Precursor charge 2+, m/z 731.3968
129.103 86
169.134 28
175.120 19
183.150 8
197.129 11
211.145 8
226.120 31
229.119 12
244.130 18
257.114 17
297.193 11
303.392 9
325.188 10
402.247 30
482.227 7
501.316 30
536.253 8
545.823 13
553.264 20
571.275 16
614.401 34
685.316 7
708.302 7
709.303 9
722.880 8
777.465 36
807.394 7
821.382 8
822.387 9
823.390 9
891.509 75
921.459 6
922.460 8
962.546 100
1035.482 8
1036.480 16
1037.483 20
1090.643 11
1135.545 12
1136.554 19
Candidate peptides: {"[Formyl]-DLDKANYIVGGLR": 0.85}
Measured neutral mass: 1460.779 Da
Residues the ladder does not order: D1-L2, G10-L12
Fragment annotation: y1 175.120, y4 402.247, y5 501.316, y6 614.401, y7 777.465, y8 891.509, y9 962.546, y10 1090.643, y10²⁺ 545.823, b2 257.114, b5 571.275, b6 685.316, b4-H2O 482.227, b5-H2O 553.264, a2 229.119, parent-NH3²⁺ 722.880, DK internal 244.130

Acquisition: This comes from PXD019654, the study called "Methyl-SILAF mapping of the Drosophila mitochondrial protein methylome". Sample origin: Drosophila melanogaster. The digest was prepared with trypsin. Which fragmentation method? HCD.